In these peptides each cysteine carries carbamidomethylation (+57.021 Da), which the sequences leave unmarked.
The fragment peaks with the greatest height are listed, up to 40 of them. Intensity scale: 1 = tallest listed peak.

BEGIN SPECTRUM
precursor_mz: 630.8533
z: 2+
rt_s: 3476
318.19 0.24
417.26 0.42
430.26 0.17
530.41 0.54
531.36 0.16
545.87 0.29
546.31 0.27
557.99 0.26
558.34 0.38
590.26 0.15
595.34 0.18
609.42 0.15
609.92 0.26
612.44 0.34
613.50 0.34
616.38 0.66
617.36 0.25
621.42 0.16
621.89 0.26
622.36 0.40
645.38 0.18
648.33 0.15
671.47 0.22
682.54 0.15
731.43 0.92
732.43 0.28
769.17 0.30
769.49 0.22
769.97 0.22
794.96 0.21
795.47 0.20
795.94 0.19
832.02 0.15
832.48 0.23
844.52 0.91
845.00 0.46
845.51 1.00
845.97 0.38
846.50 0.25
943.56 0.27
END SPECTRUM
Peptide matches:
1) GLFVIDGN(deam)GVLR 70%
Assigned peaks: b3 318.19, b4 417.26, b5 530.41, b5 M+1 531.36, y10++ 545.87, y6 616.38, y6 M+1 617.36, p-H2O++ 621.89, b6 645.38, y7 731.43, y7 M+1 732.43, y8 844.52, y9 943.56

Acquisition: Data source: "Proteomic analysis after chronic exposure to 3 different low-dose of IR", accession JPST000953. Conditions of this sample: organism: Oryzias latipes; material: whole body. Digestion enzyme: trypsin. Fragments were measured at unit resolution, so match them within 0.5 m/z.